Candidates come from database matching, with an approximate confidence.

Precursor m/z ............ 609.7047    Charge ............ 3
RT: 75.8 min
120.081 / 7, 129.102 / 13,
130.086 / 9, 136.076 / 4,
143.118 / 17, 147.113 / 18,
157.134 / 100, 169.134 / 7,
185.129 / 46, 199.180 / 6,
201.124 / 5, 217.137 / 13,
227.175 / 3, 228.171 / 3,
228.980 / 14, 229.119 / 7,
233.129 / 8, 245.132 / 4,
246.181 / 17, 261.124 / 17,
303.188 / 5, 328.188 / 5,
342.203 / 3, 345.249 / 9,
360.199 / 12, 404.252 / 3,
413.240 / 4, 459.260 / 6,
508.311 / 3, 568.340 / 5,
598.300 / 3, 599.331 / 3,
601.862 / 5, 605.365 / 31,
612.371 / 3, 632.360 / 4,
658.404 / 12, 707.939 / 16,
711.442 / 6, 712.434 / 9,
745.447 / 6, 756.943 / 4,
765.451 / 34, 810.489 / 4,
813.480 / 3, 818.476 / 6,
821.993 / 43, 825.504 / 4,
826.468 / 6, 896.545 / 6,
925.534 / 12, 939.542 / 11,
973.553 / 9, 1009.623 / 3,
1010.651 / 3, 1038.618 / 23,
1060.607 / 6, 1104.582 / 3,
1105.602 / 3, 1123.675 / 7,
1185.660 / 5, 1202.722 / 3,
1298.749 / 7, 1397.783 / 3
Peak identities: 147.113: y1+ +K, 246.181: y2+ +V, 345.249: y3+ +V, 508.311: y4+ +Y, 605.365: y5+ +P, 303.188: y5++, 818.476: y7+ +NV, 1060.607: y9+ +EL, 1202.722: y10+ +K(+14.02), 601.862: y10++, 658.404: y11++ +L, 707.939: y12++ +V, 765.451: y13++ +D, 821.993: y14++ +L, 185.129: b2+ +AL, 413.240: b4+ +LD, 896.545: b8+, 1009.623: b9+ +L, 1123.675: b10+ +N, 129.102: y1-H2O+, 130.086: y1-NH3+, 228.171: y2-H2O+, 756.943: y13-NH3++, 813.480: y14-NH3++, 157.134: a2+, 199.180: int(LL-CO), 201.124: int(LD-CO), 227.175: int(LL), 229.119: int(LD), 233.129: int(PY-CO), 261.124: int(PY), 328.188: int(LDV), 342.203: int(LLD), 459.260: int(VPYV), 136.076: imm. Y
Leading candidate: ALLDVLK(+14.02)ELNVPYVVK (probable)
Molecular formula: C87H147N19O23; Monoisotopic mass: 1826.0917 Da; Mass error: +0.3 ppm; Share of listed intensity explained: 69%; Cleavages seen: 14 of 15; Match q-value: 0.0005; Order not shown by the fragments: A1-L2

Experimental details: Sample conditions: organism: Metallosphaera javensis; material: whole cells; treatment: none (host monoculture). Protease used: trypsin. Spectra from Orbitrap Exploris 480, fragmentation method HCD.